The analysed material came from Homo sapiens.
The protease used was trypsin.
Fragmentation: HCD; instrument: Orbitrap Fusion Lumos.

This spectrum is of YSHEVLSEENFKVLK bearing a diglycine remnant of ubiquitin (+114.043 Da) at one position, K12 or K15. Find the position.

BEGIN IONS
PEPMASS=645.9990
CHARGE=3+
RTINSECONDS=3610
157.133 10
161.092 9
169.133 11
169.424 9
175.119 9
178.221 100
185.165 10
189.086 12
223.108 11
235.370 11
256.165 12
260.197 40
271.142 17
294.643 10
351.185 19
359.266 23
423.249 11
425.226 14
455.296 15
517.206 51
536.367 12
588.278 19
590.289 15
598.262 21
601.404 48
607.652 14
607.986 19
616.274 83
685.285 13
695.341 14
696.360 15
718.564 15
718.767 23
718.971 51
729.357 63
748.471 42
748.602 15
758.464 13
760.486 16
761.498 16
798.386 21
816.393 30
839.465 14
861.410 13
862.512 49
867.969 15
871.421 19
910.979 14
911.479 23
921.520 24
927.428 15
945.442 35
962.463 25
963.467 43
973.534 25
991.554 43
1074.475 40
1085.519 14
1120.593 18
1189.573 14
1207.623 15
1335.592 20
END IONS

The modification sits at K12, so the peptide is YSHEVLSEENFK[GG]VLK. ion(s): y2 at 260.197 and y3 at 359.266 | fits: K12 | does not fit: K15.

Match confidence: near certain
Annotation:
ion	m/z
b5	616.27
b6	729.36
b4	517.21
y6	862.51
y4	601.40
y7	991.55
y5	748.47
b9	1074.48
y2	260.20
b8	945.44
b7	816.39
y7-H2O	973.53
y3	359.27
b5-H2O	598.26
b7-H2O	798.39
b11	1335.59
a5	588.28
y8	1120.59
b8-H2O	927.43
y9	1207.62
internal K[GG]VL	455.30
y6-NH3^2	423.25
a2	223.11